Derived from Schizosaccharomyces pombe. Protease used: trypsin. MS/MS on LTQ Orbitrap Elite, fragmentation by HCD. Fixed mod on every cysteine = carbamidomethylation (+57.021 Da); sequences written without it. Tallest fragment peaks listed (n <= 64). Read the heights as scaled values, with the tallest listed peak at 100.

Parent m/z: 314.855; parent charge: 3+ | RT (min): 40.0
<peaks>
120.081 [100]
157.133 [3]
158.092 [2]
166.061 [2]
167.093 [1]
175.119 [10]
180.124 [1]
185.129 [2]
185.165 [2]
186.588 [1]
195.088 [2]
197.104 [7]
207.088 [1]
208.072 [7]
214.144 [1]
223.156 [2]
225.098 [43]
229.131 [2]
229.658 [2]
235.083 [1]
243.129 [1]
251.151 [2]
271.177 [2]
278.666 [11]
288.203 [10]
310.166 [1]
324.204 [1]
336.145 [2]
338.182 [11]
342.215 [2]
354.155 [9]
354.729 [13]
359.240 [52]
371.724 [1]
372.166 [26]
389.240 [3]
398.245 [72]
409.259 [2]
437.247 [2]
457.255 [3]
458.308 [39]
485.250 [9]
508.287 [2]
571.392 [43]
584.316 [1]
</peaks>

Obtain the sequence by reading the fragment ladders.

The neutral mass calculated from the precursor m/z 314.855 and charge 3+ is 941.543 Da.

y ions in order from the C-terminus, measured from water plus a proton (19.018):
y1 175.119: +156.101 = R
y2 288.203: +113.084 = L/I
y3 359.240: +71.037 = A
y4 458.308: +99.068 = V
y5 571.392: +113.084 = L/I
Beyond the last y ion, up to the whole peptide (MH+): 371.16 = a gap, left open

b ions, from the N-terminus, starting at a proton (1.007):
b? 372.166: +371.159 = a gap, left open
b? 485.250: +113.084 = L/I
b? 584.316: +99.066 = V
Remaining mass between the last b ion and MH+ - H2O: 340.22 = a gap, left open

Reading, N- to C-terminus: [gap 371.159]LVALR (unresolved stretches are given as masses). Mass does not tell L from I, so L stands for either.

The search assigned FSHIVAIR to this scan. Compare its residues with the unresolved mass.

FSH accounts for the 371.159 gap (calc. 371.159).
Peptide mass: 941.545 Da (calculated).

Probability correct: 99%
Ions assigned: 120.081 imm F, 157.133 int AI-CO, 158.092 y1-NH3, 175.119 y1, 180.124 y3^2+, 185.129 int AI, 186.588 b3^2+, 197.104 int SH-CO, 207.088 int SH-H2O, 223.156 int HI-CO, 225.098 int SH, 229.658 y4^2+, 243.129 b4^2+, 251.151 int HI, 271.177 y2-NH3, 288.203 y2, 338.182 int SHI, 342.215 y3-NH3, 354.155 b3-H2O, 354.729 y6^2+, 359.240 y3, 372.166 b3, 389.240 y7-H2O^2+, 398.245 y7^2+, 457.255 a4, 458.308 y4, 485.250 b4, 571.392 y5, 584.316 b5